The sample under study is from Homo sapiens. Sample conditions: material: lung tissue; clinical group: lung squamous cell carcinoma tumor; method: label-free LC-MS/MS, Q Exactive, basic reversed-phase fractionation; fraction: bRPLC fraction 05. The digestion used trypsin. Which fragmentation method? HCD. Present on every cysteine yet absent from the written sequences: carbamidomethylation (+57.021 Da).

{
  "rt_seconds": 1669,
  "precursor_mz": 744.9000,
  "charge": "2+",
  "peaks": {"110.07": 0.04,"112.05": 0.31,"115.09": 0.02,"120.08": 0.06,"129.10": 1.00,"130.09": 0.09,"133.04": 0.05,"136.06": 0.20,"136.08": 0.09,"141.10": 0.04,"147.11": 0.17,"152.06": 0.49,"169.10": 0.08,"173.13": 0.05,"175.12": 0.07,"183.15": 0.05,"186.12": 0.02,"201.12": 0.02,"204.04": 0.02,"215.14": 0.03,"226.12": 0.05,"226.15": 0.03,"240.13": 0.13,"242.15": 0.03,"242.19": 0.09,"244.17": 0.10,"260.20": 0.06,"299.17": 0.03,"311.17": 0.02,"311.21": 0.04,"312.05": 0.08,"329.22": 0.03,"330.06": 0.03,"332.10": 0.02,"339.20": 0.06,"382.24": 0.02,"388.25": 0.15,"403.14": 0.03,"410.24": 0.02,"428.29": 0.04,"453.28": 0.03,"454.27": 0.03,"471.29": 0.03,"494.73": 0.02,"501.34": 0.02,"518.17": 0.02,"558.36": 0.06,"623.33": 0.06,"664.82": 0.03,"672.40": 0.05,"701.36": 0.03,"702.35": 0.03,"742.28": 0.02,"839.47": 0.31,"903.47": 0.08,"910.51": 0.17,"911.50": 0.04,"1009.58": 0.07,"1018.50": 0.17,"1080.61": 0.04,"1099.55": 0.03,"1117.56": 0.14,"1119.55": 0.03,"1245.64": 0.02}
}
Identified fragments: 147.11 (y1), 260.20 (y2), 388.25 (y4), 501.34 (y5), 558.36 (y6), 672.40 (y7), 903.47 (y9), 1018.50 (y10), 1117.56 (y11), 623.33 (y12++), 471.29 (b4), 494.73 (b9++), 129.10 (y1-H2O), 130.09 (y1-NH3), 242.19 (y2-H2O), 1099.55 (y11-H2O), 226.12 (b2-H2O), 453.28 (b4-H2O), 454.27 (b4-NH3), 242.15 (int. IGA), 299.17 (int. GIGA), 403.14 (int. CANG), 133.04 (imm. C(cam))
ID: [Carbamyl]-SLKVDCANGIGALK
Conf.: strong, 90%
Modifications: carbamylation on the N-terminus | Theoretical neutral mass: 1487.7766 Da | Precursor error: +5.9 ppm | Explained intensity: 45% | Bond coverage: 10 of 13 | Organism: Homo sapiens | Neutral mass: 1487.785 Da